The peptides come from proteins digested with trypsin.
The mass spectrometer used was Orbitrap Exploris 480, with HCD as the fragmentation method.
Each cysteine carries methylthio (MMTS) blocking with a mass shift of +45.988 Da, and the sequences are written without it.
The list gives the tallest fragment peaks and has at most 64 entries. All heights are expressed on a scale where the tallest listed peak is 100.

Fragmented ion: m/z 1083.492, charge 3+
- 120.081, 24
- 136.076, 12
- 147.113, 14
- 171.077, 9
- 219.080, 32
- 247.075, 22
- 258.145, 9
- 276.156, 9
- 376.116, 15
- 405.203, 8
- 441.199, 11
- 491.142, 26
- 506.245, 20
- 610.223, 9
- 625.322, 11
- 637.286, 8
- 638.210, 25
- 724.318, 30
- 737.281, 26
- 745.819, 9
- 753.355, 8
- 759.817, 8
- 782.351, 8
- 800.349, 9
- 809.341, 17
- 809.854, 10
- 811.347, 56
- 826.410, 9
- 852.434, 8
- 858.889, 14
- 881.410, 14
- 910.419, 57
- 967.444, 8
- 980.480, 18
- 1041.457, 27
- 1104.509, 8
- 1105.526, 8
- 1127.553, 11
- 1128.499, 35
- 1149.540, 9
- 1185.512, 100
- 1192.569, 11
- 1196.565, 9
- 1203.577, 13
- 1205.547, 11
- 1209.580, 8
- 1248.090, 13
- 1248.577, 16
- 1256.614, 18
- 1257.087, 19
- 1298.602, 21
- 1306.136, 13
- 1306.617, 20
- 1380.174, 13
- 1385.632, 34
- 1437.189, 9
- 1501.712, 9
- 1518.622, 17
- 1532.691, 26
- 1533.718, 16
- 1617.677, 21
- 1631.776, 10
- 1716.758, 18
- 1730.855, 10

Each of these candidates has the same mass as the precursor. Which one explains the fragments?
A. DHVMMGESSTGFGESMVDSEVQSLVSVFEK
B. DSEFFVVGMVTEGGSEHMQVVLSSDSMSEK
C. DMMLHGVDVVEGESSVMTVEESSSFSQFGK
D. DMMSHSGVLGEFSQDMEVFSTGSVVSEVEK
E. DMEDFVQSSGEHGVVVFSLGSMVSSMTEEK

Choose E, DMEDFVQSSGEHGVVVFSLGSMVSSMTEEK.

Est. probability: 99%
Assignments: 1185.512 = y11; 910.419 = y8; 811.347 = y7; 1128.499 = y10; 1385.632 = y13; 219.080 = a2; 724.318 = y6; 1041.457 = y9; 491.142 = b4; 737.281 = b6; 1532.691 = y14; 638.210 = b5; 120.081 = immonium F; 247.075 = b2; 1298.602 = y12; 1617.677 = b15; 506.245 = y4; 1716.758 = b16; 1518.622 = b14; 809.341 = b15++; 376.116 = b3; 858.889 = b16++; 147.113 = y1; 1306.136 = y25++; 1248.090 = y24-NH3++; 1192.569 = y23++; 1631.776 = y15; 1730.855 = y16; 1437.189 = y27++; 1501.712 = y28++; 276.156 = y2; 610.223 = a5; 258.145 = y2-H2O; 800.349 = b15-H2O++; 405.203 = y3; 1104.509 = b21++; 759.817 = b14++; 637.286 = y5; 1105.526 = y21++